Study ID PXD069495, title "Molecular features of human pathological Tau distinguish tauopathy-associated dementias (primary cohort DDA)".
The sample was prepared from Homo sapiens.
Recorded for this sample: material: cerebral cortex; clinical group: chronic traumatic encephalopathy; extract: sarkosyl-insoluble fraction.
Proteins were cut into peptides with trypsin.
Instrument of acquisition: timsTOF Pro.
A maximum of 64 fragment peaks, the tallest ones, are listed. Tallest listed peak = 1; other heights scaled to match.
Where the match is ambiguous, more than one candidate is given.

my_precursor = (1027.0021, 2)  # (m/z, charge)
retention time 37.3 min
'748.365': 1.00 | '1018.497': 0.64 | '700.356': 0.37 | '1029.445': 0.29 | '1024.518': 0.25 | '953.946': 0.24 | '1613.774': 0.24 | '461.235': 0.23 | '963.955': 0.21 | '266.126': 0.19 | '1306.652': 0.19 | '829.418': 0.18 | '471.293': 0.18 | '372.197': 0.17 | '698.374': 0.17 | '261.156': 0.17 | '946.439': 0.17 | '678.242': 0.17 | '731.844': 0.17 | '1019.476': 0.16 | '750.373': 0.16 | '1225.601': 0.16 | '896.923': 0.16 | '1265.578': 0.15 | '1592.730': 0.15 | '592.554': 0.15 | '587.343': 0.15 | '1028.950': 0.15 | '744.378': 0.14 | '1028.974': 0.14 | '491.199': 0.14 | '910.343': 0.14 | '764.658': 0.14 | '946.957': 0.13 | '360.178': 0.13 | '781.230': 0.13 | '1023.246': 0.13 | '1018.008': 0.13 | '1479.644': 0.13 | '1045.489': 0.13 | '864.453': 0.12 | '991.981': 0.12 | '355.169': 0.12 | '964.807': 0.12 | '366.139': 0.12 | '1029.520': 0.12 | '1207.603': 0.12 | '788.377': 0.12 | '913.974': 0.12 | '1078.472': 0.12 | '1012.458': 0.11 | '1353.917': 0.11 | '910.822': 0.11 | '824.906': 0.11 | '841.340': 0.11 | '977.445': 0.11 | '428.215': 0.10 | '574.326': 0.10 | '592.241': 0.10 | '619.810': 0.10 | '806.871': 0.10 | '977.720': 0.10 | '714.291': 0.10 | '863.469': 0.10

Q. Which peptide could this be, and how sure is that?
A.
#1 KVDKNDEAEYIC(pam)IAENK - very strong

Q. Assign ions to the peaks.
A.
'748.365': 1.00 y6 | '1018.497': 0.64 parent-17^2 | '700.356': 0.37 b6 | '1029.445': 0.29 unassigned | '1024.518': 0.25 y8 | '953.946': 0.24 b16^2 | '1613.774': 0.24 unassigned | '461.235': 0.23 y4 | '963.955': 0.21 unassigned | '266.126': 0.19 unassigned | '1306.652': 0.19 unassigned | '829.418': 0.18 unassigned | '471.293': 0.18 b4 | '372.197': 0.17 unassigned | '698.374': 0.17 unassigned | '261.156': 0.17 y2 | '946.439': 0.17 unassigned | '678.242': 0.17 unassigned | '731.844': 0.17 unassigned | '1019.476': 0.16 unassigned | '750.373': 0.16 unassigned | '1225.601': 0.16 unassigned | '896.923': 0.16 b15^2 | '1265.578': 0.15 unassigned | '1592.730': 0.15 unassigned | '592.554': 0.15 unassigned | '587.343': 0.15 unassigned | '1028.950': 0.15 unassigned | '744.378': 0.14 unassigned | '1028.974': 0.14 unassigned | '491.199': 0.14 unassigned | '910.343': 0.14 unassigned | '764.658': 0.14 unassigned | '946.957': 0.13 unassigned | '360.178': 0.13 unassigned | '781.230': 0.13 unassigned | '1023.246': 0.13 unassigned | '1018.008': 0.13 parent-18^2 | '1479.644': 0.13 unassigned | '1045.489': 0.13 unassigned | '864.453': 0.12 unassigned | '991.981': 0.12 unassigned | '355.169': 0.12 unassigned | '964.807': 0.12 unassigned | '366.139': 0.12 unassigned | '1029.520': 0.12 unassigned | '1207.603': 0.12 unassigned | '788.377': 0.12 b13-17^2 | '913.974': 0.12 unassigned | '1078.472': 0.12 unassigned | '1012.458': 0.11 b9-17 | '1353.917': 0.11 unassigned | '910.822': 0.11 unassigned | '824.906': 0.11 unassigned | '841.340': 0.11 unassigned | '977.445': 0.11 unassigned | '428.215': 0.10 int IAEN | '574.326': 0.10 y5 | '592.241': 0.10 unassigned | '619.810': 0.10 unassigned | '806.871': 0.10 unassigned | '977.720': 0.10 unassigned | '714.291': 0.10 unassigned | '863.469': 0.10 unassigned

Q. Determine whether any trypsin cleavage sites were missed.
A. 2 left uncut: after K1 and K4.